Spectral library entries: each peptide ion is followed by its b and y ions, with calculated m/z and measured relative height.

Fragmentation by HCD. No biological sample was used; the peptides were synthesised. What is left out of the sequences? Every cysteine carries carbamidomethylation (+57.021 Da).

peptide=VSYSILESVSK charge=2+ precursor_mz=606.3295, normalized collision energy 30
147.1128:20 [y1]; 187.1077:64 [b2]; 234.1448:25 [y2]; 333.2133:7 [y3]; 350.1711:4 [b3]; 388.2316:4 [y7++];
420.2453:29 [y4]; 437.2031:11 [b4]; 513.2793:16 [y9++]; 549.2878:46 [y5]; 550.2871:12 [b5]; 662.3719:97 [y6];
663.3712:25 [b6]; 775.4560:60 [y7]; 862.4880:100 [y8]; 1025.5514:76 [y9]; 1112.5834:59 [y10]

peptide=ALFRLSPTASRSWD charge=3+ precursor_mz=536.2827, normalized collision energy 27
134.0448:12 [y1]; 185.1284:26 [b2]; 244.6526:1 [b4++]; 301.1947:1 [b5++]; 320.1241:2 [y2]; 332.1969:1 [b3];
344.7107:11 [b6++]; 361.1668:4 [y6++]; 393.2371:7 [b7++]; 443.7609:5 [b8++]; 460.2170:38 [y8++]; 479.2794:2 [b9++];
488.2980:5 [b4]; 503.7331:2 [y9++]; 522.7955:1 [b10++]; 563.2573:5 [y4]; 600.8460:5 [b11++]; 601.3820:8 [b5];
638.3256:4 [y11++]; 644.3621:5 [b12++]; 650.2892:35 [y5]; 688.4141:52 [b6]; 711.8599:100 [y12++]; 721.3264:48 [y6];
737.4017:12 [b13++]; 768.4019:9 [y13++]; 822.3741:22 [y7]; 886.5145:5 [b8]; 919.4268:16 [y8]

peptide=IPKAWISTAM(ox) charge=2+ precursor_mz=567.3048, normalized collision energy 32
166.0532:100 [y1]; 211.1441:5 [b2]; 237.0903:46 [y2]; 338.1380:8 [y3]; 339.2391:4 [b3]; 410.2762:8 [b4];
425.1701:14 [y4]; 510.7628:12 [y9++]; 538.2542:5 [y5]; 596.3555:28 [b5]; 709.4396:23 [b6]; 724.3334:2 [y6];
796.4716:7 [b7]; 897.5193:10 [b8]; 923.4655:5 [y8]; 968.5564:15 [b9]; 1020.5182:16 [y9]

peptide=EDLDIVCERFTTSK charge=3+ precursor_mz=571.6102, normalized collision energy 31
147.1128:9 [y1]; 234.1448:11 [y2]; 245.0768:17 [b2]; 335.1925:5 [y3]; 358.1609:1 [b3]; 370.2085:1 [y6++];
434.7298:4 [y7++]; 436.2402:1 [y4]; 473.1878:1 [b4]; 514.7451:43 [y8++]; 564.2793:100 [y9++]; 583.3086:1 [y5];
620.8214:63 [y10++]; 678.3348:89 [y11++]; 734.8768:24 [y12++]; 739.4097:4 [y6]; 792.3903:8 [y13++]; 868.4523:4 [y7];
1028.4829:14 [y8]; 1127.5514:6 [y9]

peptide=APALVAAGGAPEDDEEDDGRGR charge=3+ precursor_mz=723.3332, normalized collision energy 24
169.0972:10 [b2]; 223.1351:3 [y4++]; 240.1343:14 [b3]; 353.2183:23 [b4]; 445.2630:4 [y4]; 452.2867:24 [b5];
467.2047:3 [y8++]; 523.3239:15 [b6]; 524.7181:3 [y9++]; 560.2899:2 [y5]; 582.2316:1 [y10++]; 594.3610:12 [b7];
651.3824:2 [b8]; 695.2793:13 [y12++]; 730.7979:4 [y13++]; 759.3086:19 [y14++]; 787.8193:57 [y15++]; 823.3379:48 [y16++];
858.8564:100 [y17++]; 908.3906:51 [y18++]; 933.4020:3 [y8]; 964.9327:15 [y19++]; 1000.4512:13 [y20++]

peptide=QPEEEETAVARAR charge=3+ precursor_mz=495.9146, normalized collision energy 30
175.1190:6 [y1]; 226.1186:1 [b2]; 237.1508:1 [y4++]; 246.1561:2 [y2]; 286.6850:4 [y5++]; 322.2036:9 [y6++];
372.7274:40 [y7++]; 437.2487:58 [y8++]; 473.2943:2 [y4]; 501.7700:92 [y9++]; 566.2913:67 [y10++]; 572.3627:1 [y5];
630.8126:100 [y11++]; 656.3124:5 [b12++]; 679.3389:10 [y12++]

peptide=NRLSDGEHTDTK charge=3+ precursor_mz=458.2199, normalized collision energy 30
147.1128:24 [y1]; 248.1605:88 [y2]; 455.2123:31 [b8++]; 464.2351:7 [y4]; 563.2496:100 [b10++]; 586.2944:28 [b5];
772.3584:58 [b7]

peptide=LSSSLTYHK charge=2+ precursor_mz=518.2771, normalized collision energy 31
147.1128:97 [y1]; 201.1234:64 [b2]; 284.1717:36 [y2]; 418.2191:36 [y7++]; 447.2350:25 [y3]; 461.7351:54 [y8++];
548.2827:41 [y4]; 661.3668:26 [y5]; 748.3988:35 [y6]; 752.3825:17 [b7]; 835.4308:100 [y7]; 889.4414:11 [b8];
922.4629:81 [y8]

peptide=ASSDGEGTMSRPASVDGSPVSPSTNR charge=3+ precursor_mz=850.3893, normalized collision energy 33
159.0764:22 [b2]; 175.1190:20 [y1]; 287.6508:3 [y5++]; 361.1354:4 [b4]; 390.2096:3 [y3]; 429.2274:15 [y8++];
477.2416:4 [y4]; 574.2944:43 [y5]; 661.3264:65 [y6]; 760.3948:21 [y7]; 813.9133:4 [y16++]; 857.4294:100 [y17++];
857.4476:100 [y8]; 922.9496:21 [y18++]; 944.4796:4 [y9]; 973.4734:21 [y19++]; 1001.5010:56 [y10]; 1001.9842:68 [y20++];
1066.5055:16 [y21++]; 1079.4423:5 [b11]; 1095.0162:42 [y22++]; 1116.5280:30 [y11]; 1152.5297:19 [y23++]; 1196.0457:11 [y24++];
1302.6284:5 [y13]; 1470.7183:12 [y15]

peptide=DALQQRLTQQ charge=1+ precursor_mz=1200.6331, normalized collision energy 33
147.0764:3 [y1]; 187.0713:4 [b2]; 275.1350:3 [y2]; 376.1827:4 [y3]; 428.2140:14 [b4]; 556.2725:10 [b5];
645.3679:6 [y5]; 712.3737:22 [b6]; 773.4265:6 [y6]; 825.4577:4 [b7]; 901.4850:4 [y7]; 1054.5640:19 [b9];
1085.6062:100 [y9]